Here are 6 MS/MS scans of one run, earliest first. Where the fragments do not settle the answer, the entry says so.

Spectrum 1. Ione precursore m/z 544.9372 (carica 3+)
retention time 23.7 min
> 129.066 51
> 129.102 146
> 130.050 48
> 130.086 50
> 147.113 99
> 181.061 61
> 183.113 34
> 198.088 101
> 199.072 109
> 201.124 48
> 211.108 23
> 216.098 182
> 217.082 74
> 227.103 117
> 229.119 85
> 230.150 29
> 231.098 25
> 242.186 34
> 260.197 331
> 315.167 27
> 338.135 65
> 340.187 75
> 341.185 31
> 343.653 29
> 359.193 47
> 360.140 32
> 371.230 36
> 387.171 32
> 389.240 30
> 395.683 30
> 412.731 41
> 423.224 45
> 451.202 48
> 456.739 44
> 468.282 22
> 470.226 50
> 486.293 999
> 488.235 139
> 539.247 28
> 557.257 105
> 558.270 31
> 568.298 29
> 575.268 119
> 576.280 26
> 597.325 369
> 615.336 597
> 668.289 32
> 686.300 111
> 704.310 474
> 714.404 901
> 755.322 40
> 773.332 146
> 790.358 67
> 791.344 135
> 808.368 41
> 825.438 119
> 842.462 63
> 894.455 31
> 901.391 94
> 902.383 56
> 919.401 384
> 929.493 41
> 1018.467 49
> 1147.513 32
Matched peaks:
147.113  y1 +K
260.197  y2 +I
389.240  y3 +E
486.293  y4 +P
615.336  y5 +E
714.404  y6 +V
842.462  y7 +Q
929.493  y8 +S
230.150  b2 +KT
359.193  b3 +E
488.235  b4 +E
575.268  b5 +S
704.310  b6 +E
791.344  b7 +S
919.401  b8 +Q
1018.467  b9 +V
1147.513  b10 +E
129.102  y1-18
130.086  y1-17
242.186  y2-18
371.230  y3-18
468.282  y4-18
597.325  y5-18
825.438  y7-17
412.731  y7-18^2+
456.739  y8-17^2+
341.185  b3-18
470.226  b4-18
557.257  b5-18
686.300  b6-18
343.653  b6-18^2+
773.332  b7-18
387.171  b7-18^2+
901.391  b8-18
902.383  b8-17
451.202  b8-18^2+
198.088  int(SQ-18)
199.072  int(ES-18)
201.124  int(VE-28)
211.108  int(VE-18)
216.098  int(SQ)
217.082  int(ES)
227.103  int(EP)
229.119  int(VE)
231.098  int(TE)
315.167  int(SQV)
340.187  int(PEI)
360.140  int(TEE)
Matches:
1) KTEESESQVEPEIK - 0.99
Precursor error: +0.5 ppm | Matched intensity: 91% | Protein's organism: Homo sapiens

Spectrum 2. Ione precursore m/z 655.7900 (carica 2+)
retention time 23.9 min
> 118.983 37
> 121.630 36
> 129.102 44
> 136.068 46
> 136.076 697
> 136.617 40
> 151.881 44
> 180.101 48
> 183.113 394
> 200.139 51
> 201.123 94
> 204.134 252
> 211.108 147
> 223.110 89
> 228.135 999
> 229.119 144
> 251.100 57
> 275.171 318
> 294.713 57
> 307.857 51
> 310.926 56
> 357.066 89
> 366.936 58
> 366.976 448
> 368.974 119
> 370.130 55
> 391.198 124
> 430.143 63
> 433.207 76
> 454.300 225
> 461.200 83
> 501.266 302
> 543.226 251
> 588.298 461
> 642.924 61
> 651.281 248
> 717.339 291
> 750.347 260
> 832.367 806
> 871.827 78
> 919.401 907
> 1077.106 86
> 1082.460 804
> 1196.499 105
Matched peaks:
204.134  y2 +GK
275.171  y3 +A
501.266  y5 +PE
588.298  y6 +S
717.339  y7 +E
832.367  y8 +D
919.401  y9 +S
1082.460  y10 +Y
1196.499  y11 +N
228.135  b2 +LN
391.198  b3 +Y
129.102  y1-18
211.108  b2-17
461.200  b4-17
200.139  a2
251.100  int(YS)
136.076  Y immonium
Matches:
1) LNYSDESPEAGK at M+1 - 0.75
2) LN[Deamidated]YSDESPEAGK - 0.10
Either deamidation, or the instrument picked a heavier isotope.
Protein's organism: Homo sapiens

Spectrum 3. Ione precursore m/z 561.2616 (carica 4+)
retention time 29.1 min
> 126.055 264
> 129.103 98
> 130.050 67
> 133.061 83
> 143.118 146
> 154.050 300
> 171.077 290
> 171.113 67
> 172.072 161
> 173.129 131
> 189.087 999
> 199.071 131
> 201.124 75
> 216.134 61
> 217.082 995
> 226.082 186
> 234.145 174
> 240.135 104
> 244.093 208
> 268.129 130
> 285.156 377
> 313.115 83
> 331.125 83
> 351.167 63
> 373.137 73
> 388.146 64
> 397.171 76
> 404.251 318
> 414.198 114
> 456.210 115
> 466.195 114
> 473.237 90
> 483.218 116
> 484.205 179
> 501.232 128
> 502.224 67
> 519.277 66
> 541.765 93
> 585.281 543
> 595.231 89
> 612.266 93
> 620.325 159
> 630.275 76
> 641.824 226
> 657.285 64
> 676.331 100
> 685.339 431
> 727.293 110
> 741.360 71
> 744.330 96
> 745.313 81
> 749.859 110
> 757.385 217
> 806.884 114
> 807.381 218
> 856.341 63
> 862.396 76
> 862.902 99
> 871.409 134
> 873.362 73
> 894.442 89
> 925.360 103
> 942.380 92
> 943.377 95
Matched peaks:
234.145  y2 +SK
404.251  y4 +GL
519.277  y5 +D
620.325  y6 +T
757.385  y7 +H
894.442  y8 +H
541.765  y10^2+ +ST
585.281  y11^2+ +S
641.824  y12^2+ +L
685.339  y13^2+ +S
749.859  y14^2+ +E
806.884  y15^2+ +N
871.409  y16^2+ +Q[Deamidated]
217.082  b2 +SE
331.125  b3 +N
388.146  b4 +G
501.232  b5 +L
630.275  b6 +Q[Deamidated]
873.362  b8 +NE
129.103  y1-18
216.134  y2-18
676.331  y13-18^2+
199.071  b2-18
313.115  b3-18
483.218  b5-18
484.205  b5-17
612.266  b6-18
727.293  b7-17
856.341  b8-17
942.380  b9-18
189.087  a2
473.237  a5
143.118  int(GL-28)
171.113  int(GL)
172.072  int(NG)
173.129  int(SL-28)
201.124  int(SL)
226.082  int(EN-18)
244.093  int(EN)
285.156  int(NGL)
373.137  int(Q[Deamidated]NE)
414.198  int(ENGL)
807.381  y15^2+ iso1
943.377  b9-18 iso1
Matches:
1) SENGLQ[Deamidated]NESLSSTHHTDGLSK - 0.90
2) SENGLQN[Deamidated]ESLSSTHHTDGLSK - 0.10
The peaks do not settle the modification site.
Precursor error: +1.2 ppm | Matched intensity: 78% | Protein's organism: Homo sapiens

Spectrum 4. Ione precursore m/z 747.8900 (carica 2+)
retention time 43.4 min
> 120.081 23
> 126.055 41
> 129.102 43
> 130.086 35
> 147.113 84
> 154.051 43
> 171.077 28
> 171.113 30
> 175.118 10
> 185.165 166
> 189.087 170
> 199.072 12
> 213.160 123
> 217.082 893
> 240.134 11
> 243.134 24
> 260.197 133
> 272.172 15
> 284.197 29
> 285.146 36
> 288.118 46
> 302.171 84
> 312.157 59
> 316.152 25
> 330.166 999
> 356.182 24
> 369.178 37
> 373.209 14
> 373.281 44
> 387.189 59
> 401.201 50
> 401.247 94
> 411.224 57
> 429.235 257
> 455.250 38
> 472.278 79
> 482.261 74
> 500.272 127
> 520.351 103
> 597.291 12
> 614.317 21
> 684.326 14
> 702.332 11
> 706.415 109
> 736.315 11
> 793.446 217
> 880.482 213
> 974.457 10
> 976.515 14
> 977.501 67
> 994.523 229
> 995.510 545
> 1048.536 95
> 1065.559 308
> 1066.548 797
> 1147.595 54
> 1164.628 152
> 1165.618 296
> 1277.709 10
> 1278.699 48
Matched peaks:
147.113  y1 +K
260.197  y2 +L
373.281  y3 +I
520.351  y4 +F
706.415  y6 +GE
793.446  y7 +S
880.482  y8 +S
995.510  y9 +N[Deamidated]
1066.548  y10 +A
1165.618  y11 +V
1278.699  y12 +I
217.082  b2 +SE
330.166  b3 +I
429.235  b4 +V
500.272  b5 +A
702.332  b7 +N[Deamidated]S
129.102  y1-18
130.086  y1-17
977.501  y9-18
1048.536  y10-18
1147.595  y11-18
199.072  b2-18
312.157  b3-18
411.224  b4-18
482.261  b5-18
597.291  b6-18
684.326  b7-18
189.087  a2
302.171  a3
472.278  a5
171.113  int(VA)
185.165  int(IV-28)
213.160  int(IV)
243.134  int(EI)
284.197  int(IVA)
120.081  F immonium
Matches:
1) SEIVAN[Deamidated]SSGEFILK - 0.90
2) SEIVANSSGEFILK at M+1 - 0.05
Either deamidation, or the instrument picked a heavier isotope.
Precursor error: +2.7 ppm | Matched intensity: 82% | Protein's organism: Homo sapiens

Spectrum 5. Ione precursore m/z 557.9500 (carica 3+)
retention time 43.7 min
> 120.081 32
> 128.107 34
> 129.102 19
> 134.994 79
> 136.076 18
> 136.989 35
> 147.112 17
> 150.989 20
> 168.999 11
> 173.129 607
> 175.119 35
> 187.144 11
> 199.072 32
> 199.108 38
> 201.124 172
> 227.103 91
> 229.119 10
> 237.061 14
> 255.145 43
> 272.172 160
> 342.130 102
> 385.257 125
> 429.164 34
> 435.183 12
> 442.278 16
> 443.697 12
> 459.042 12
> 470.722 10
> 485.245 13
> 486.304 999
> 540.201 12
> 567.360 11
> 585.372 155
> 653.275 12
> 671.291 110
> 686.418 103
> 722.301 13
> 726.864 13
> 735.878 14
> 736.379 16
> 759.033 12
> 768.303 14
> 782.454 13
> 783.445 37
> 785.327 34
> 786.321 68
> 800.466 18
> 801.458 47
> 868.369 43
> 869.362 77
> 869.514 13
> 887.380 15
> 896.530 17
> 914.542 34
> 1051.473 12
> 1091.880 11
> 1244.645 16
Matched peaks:
175.119  y1 +R
272.172  y2 +P
385.257  y3 +L
486.304  y4 +T
585.372  y5 +V
686.418  y6 +T
800.466  y7 +N
1244.645  y11
735.878  y13^2+ +PE
201.124  b2 +SI
255.145  y2-17
567.360  y5-18
782.454  y7-18
783.445  y7-17
896.530  y8-17
726.864  y13-18^2+
173.129  a2
199.108  int(PE-28)
227.103  int(PE)
342.130  int(PED)
429.164  int(PEDS)
671.291  int(PEDSEL)
736.379  y13^2+ iso1
Matches:
1) SIPEDSELNTVTLPR at M+1 - 0.60
2) SIPEDSELN[Deamidated]TVTLPR - 0.30
Either deamidation, or the instrument picked a heavier isotope.
Protein's organism: Homo sapiens

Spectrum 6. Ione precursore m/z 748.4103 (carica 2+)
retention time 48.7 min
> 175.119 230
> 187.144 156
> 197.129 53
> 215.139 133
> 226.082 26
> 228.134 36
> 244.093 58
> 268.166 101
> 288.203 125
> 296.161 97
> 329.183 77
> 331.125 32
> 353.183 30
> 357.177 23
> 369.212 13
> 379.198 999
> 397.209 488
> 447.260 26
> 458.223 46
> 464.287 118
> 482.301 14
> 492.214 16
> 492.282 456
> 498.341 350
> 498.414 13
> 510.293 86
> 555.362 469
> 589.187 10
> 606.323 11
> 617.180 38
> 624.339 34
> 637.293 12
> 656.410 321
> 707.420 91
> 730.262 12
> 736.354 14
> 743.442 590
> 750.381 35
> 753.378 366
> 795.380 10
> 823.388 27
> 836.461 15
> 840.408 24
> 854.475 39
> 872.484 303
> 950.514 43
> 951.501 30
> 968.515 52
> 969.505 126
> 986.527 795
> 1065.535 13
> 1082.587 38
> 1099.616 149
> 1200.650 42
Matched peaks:
175.119  y1 +R
288.203  y2 +L
498.341  y4 +PL
555.362  y5 +G
656.410  y6 +T
743.442  y7 +S
872.484  y8 +E
986.527  y9 +N
1099.616  y10 +L
1200.650  y11 +T
296.161  b3 +[Gln->pyro-Glu]-QAI
397.209  b4 +T
510.293  b5 +L
624.339  b6 +N
753.378  b7 +E
840.408  b8 +S
854.475  y8-18
968.515  y9-18
969.505  y9-17
1082.587  y10-17
379.198  b4-18
492.282  b5-18
606.323  b6-18
736.354  b7-17
823.388  b8-17
268.166  a3
369.212  a4
482.301  a5
187.144  int(IT-28)
197.129  int(IT-18)
215.139  int(IT)
226.082  int(NE-18)
228.134  int(LN)
244.093  int(NE)
329.183  int(TLN)
331.125  int(NES)
357.177  int(LNE)
458.223  int(TLNE)
Matches:
1) [Gln->pyro-Glu]-QAITLNESTGPLLR - 0.99
Precursor error: +1.2 ppm | Matched intensity: 93% | Protein's organism: Homo sapiens

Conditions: Sample species: Homo sapiens. Peptides were produced with trypsin as the protease. Fragmentation by HCD.